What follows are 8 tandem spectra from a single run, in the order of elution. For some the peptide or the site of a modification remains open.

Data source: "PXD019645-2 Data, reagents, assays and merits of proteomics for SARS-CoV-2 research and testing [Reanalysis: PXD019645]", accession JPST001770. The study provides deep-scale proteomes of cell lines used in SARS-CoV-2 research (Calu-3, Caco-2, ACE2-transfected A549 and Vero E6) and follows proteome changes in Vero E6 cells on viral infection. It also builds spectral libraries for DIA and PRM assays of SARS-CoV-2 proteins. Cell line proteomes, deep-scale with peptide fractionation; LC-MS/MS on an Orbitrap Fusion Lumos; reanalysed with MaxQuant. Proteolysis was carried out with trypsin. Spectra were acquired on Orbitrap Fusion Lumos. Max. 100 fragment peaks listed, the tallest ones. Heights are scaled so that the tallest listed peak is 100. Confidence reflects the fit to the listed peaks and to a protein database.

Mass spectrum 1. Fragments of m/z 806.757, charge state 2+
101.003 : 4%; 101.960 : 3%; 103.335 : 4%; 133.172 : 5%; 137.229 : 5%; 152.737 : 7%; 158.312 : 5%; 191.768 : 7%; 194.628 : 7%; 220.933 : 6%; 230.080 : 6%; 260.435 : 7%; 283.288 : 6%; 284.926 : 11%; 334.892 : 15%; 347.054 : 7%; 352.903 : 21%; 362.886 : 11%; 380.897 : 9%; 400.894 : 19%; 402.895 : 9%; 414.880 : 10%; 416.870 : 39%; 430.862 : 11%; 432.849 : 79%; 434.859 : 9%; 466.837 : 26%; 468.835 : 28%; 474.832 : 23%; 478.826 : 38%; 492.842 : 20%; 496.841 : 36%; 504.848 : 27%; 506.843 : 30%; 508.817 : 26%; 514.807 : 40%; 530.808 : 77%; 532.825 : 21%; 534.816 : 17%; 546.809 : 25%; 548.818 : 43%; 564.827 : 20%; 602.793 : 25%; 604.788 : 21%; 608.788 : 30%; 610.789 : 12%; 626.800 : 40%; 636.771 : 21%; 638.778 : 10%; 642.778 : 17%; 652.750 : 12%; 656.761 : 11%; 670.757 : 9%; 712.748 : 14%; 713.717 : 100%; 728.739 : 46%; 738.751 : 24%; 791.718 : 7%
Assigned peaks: -
Call: none found
Precursor neutral mass: 1611.499 Da

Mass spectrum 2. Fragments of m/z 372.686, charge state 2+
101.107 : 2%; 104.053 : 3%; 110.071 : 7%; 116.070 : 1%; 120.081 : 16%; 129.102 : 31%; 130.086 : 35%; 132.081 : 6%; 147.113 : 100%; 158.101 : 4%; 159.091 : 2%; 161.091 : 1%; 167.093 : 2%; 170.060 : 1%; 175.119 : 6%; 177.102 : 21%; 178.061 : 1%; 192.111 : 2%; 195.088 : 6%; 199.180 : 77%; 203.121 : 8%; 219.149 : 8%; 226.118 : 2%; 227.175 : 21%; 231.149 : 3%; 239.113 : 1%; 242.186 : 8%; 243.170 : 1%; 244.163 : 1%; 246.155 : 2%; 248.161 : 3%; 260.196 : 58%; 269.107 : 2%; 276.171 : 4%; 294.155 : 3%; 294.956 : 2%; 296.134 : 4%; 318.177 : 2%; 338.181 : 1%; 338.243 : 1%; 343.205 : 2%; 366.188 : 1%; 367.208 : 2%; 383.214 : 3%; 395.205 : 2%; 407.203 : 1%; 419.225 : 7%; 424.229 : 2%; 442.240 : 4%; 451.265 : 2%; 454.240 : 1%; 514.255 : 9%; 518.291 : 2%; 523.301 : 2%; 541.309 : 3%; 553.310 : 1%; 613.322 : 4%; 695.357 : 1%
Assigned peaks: -
Call: none found
Precursor neutral mass: 743.357 Da

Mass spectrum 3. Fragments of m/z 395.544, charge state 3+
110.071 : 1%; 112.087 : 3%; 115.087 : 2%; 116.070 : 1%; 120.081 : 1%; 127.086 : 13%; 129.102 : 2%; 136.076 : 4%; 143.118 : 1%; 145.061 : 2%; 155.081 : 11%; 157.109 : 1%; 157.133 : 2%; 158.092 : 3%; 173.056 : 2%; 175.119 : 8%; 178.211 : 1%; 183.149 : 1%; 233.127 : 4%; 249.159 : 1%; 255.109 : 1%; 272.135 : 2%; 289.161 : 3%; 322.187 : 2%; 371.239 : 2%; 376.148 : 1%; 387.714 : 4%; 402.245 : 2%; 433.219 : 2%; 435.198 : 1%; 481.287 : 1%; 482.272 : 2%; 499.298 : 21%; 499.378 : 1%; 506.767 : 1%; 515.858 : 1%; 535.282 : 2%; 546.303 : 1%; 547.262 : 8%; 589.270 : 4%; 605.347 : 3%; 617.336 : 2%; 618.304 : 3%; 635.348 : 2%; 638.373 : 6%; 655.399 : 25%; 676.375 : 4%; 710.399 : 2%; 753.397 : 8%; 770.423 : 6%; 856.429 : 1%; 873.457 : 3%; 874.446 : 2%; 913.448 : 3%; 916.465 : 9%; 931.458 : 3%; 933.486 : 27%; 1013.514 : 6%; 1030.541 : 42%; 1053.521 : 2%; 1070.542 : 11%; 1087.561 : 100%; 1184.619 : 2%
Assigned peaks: -
Call: no peptide assigned
Precursor neutral mass: 1183.610 Da

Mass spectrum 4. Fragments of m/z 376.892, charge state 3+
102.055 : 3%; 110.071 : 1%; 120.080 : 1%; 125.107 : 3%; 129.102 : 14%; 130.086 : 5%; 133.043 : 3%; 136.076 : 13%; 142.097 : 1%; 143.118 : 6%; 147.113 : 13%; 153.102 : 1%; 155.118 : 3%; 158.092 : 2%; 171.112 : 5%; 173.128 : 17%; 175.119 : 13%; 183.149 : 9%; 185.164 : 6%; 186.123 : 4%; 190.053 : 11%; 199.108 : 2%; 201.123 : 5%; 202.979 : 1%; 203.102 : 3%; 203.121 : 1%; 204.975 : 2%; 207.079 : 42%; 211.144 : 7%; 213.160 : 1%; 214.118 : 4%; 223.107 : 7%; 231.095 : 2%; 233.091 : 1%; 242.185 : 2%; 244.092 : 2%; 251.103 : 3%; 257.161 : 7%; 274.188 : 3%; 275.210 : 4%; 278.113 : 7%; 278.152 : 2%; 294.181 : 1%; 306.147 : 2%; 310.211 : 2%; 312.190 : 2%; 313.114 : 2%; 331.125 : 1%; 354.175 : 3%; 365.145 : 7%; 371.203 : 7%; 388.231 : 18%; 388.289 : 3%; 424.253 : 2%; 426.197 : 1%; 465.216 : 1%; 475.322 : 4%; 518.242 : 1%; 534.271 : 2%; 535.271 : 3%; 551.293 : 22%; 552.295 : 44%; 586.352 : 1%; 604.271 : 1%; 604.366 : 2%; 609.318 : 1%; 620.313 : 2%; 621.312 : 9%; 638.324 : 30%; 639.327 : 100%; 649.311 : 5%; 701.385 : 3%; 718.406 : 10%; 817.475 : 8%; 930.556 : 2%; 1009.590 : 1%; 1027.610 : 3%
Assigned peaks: 147.113 [y1 +K]; 275.210 [y2 +K]; 388.289 [y3 +L]; 475.322 [y4 +S]; 604.366 [y5 +E]; 718.406 [y6 +N]; 817.475 [y7 +V]; 930.556 [y8 +L]; 1027.610 [y9 +P]; 199.108 [b2 +TP]; 312.190 [b3 +L]; 129.102 [y1-H2O]; 130.086 [y1-NH3]; 586.352 [y5-H2O]; 701.385 [y6-NH3]; 1009.590 [y9-H2O]; 294.181 [b3-H2O]; 171.112 [a2]; 102.055 [immonium E]
Call: TPLVNESLKK (confidence 0.90)
Formula: C50H89N13O16
Explained intensity: 16%
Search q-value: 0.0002
Precursor neutral mass: 1127.654 Da

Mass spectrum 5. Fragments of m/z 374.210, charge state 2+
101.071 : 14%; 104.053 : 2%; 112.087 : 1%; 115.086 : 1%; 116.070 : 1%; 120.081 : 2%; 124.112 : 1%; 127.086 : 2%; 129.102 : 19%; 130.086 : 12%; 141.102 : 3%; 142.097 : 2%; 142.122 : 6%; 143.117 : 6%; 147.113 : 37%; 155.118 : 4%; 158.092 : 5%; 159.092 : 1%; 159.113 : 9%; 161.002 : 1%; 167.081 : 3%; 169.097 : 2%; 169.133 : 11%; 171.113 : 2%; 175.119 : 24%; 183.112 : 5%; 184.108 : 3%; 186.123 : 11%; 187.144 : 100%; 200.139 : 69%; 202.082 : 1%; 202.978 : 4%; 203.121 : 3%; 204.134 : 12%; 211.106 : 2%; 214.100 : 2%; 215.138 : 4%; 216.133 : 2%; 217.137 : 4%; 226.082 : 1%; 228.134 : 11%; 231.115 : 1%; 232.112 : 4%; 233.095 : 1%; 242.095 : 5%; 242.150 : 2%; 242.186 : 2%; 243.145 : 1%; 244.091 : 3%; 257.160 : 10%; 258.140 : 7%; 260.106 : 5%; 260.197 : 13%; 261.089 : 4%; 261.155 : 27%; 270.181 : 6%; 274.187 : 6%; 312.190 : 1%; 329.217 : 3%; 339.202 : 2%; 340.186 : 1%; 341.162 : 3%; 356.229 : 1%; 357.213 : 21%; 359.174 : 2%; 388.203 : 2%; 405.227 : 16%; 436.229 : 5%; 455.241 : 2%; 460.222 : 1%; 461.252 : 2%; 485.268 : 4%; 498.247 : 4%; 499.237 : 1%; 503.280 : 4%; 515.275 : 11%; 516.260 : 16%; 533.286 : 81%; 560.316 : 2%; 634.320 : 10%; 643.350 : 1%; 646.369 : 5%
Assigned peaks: 175.119 [y1 +R]; 436.229 [y4 +GGF]; 533.286 [y5 +P]; 646.369 [y6 +I]; 215.138 [b2 +TI]; 312.190 [b3 +P]; 158.092 [y1-NH3]; 516.260 [y5-NH3]; 187.144 [a2]; 112.087 [immonium R-NH3]; 120.081 [immonium F]
Call: TIPGGFR (confidence 0.40) / none of these (confidence 0.60)
Precursor neutral mass: 746.405 Da

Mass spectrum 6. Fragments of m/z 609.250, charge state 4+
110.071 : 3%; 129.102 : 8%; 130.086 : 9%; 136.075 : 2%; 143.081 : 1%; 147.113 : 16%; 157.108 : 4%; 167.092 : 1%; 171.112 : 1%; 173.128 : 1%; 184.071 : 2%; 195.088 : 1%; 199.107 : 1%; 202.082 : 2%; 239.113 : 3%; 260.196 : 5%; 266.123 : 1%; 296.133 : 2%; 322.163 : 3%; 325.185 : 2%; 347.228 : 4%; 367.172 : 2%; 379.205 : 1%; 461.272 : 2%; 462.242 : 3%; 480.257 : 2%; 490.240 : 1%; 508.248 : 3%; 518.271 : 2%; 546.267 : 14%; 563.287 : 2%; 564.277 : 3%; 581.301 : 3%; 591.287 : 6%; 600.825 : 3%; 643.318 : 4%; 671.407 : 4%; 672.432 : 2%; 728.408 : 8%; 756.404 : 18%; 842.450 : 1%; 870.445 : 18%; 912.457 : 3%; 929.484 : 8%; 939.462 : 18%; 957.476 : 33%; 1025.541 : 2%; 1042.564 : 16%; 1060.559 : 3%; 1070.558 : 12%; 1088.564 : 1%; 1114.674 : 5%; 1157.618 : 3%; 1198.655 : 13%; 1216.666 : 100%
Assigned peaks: -
Call: unknown
Precursor neutral mass: 2432.971 Da

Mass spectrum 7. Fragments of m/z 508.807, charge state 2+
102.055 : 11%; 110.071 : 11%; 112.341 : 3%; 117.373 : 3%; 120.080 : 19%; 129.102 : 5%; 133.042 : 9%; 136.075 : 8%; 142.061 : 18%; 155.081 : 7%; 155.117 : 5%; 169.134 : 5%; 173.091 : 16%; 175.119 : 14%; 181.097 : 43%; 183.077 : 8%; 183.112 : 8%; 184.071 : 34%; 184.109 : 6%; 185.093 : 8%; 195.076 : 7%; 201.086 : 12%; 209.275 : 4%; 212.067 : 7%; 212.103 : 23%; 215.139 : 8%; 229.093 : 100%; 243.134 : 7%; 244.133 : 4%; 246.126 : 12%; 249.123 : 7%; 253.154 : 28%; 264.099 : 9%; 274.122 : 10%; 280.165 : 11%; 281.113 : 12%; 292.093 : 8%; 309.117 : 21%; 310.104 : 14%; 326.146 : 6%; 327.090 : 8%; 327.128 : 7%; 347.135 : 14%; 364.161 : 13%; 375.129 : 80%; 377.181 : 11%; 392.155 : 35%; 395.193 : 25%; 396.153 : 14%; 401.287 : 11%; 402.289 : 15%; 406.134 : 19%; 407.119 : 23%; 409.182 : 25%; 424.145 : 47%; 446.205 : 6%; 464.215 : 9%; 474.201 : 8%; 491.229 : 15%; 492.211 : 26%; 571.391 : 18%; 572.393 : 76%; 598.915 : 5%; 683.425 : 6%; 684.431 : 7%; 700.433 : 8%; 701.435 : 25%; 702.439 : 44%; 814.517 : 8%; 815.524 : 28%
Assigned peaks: -
Call: unassigned
Precursor neutral mass: 1015.599 Da

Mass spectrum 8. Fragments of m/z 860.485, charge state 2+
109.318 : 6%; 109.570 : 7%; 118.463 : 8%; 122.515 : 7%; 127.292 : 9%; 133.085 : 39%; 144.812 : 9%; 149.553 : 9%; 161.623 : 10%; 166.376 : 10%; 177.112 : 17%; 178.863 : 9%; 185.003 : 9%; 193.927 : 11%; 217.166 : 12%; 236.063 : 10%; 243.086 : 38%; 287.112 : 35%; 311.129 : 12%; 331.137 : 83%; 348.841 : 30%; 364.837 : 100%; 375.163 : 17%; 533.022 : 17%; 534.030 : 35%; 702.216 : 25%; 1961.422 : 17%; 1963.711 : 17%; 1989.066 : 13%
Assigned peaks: -
Call: unknown
Precursor neutral mass: 1718.955 Da